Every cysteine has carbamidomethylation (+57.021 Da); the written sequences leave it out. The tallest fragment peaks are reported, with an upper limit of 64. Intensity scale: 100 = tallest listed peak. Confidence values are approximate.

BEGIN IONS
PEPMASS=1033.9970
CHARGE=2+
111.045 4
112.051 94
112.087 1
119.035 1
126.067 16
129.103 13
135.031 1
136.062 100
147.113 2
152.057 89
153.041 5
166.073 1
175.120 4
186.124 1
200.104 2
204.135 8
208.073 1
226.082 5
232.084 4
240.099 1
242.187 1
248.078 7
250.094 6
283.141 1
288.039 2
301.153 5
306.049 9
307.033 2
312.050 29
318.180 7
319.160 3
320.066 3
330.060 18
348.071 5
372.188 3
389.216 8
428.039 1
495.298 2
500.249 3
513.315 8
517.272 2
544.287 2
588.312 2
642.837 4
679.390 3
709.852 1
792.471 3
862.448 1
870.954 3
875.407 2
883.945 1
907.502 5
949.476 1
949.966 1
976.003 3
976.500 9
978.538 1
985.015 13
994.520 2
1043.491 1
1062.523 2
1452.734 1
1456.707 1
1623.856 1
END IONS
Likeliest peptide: VEKRPS(ph)IDATNSTAQANGK - near certain
Mods: phosphorylation on S6; Formula: C81H140N27O34P; Precursor mass error: +0.0 ppm; Matched intensity: 18%; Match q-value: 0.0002; Source protein: Telomere silencing protein Zds1 (NCU09860, V5ILL7); Organism: Neurospora crassa
Marked peaks:
  112.087 imm. R-NH3
  129.103 y1-H2O
  147.113 y1
  186.124 y2-H2O
  204.135 y2
  301.153 y3-NH3
  318.180 y3
  372.188 y4-NH3
  389.216 y4
  495.298 b4-H2O
  500.249 y5-NH3
  513.315 b4
  517.272 y5
  588.312 y6
  679.390 b6-H3PO4
  792.471 b7-H3PO4
  870.954 y17-H3PO4++
  875.407 b16++
  907.502 b8-H3PO4
  978.538 b9-H3PO4
  985.015 p-H3PO4++
  1062.523 y11
  1452.734 b14-H3PO4
  1456.707 y15-H3PO4

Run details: The biological source of the sample is Neurospora crassa. Sample conditions: strain: FGSC 2489; genotype: wild type; medium: Vogel's salts, pre-grown on 2% sucrose; treatment: D-xylose; dose: 2 mM; time: 2 minute; extract: IMAC phosphopeptide enrichment. The digestion used trypsin. Acquisition instrument: Q Exactive.